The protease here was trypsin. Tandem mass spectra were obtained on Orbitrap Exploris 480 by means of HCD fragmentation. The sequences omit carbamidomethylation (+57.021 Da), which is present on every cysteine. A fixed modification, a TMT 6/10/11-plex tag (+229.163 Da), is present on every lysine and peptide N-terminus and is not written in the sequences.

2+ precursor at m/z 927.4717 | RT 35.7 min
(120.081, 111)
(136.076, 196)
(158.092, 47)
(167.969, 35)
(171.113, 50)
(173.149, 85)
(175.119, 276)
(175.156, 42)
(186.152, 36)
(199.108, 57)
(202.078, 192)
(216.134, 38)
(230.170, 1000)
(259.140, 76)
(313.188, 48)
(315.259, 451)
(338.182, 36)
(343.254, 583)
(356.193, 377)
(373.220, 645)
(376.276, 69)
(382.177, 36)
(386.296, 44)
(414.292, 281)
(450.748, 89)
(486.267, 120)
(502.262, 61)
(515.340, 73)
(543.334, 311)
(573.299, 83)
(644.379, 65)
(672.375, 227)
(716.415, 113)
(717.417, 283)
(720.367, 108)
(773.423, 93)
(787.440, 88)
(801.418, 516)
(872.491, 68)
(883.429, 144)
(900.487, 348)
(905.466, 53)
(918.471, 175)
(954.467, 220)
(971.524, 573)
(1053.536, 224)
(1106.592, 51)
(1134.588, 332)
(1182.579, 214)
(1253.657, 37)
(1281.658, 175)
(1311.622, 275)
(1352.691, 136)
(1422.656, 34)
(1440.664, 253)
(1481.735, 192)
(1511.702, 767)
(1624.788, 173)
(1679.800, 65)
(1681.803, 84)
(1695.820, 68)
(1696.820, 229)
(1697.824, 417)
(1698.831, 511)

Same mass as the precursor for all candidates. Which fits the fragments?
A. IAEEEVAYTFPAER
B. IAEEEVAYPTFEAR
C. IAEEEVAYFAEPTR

Option: C; peptide: IAEEEVAYFAEPTR. A count of matched b and y ions gives 17 for A, 17 for B and 23 for C.

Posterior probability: 90%
Assigned peaks: 175.119 y1; 373.220 y3; 502.262 y4; 573.299 y5; 720.367 y6; 883.429 y7; 954.467 y8; 1053.536 y9; 1182.579 y10; 1311.622 y11; 1440.664 y12; 1511.702 y13; 343.254 b1; 414.292 b2; 543.334 b3; 672.375 b4; 801.418 b5; 900.487 b6; 971.524 b7; 1134.588 b8; 1281.658 b9; 1352.691 b10; 1481.735 b11; 158.092 y1-NH3; 259.140 y2-NH3; 356.193 y3-NH3; 1422.656 y12-H2O; 315.259 a1; 386.296 a2; 515.340 a3; 644.379 a4; 773.423 a5; 872.491 a6; 1106.592 a8; 1253.657 a9; 918.471 parent-H2O(2+); 171.113 int(VA); 199.108 int(PT); 382.177 int(AYF); 120.081 immonium F; 136.076 immonium Y; 230.170 intact tag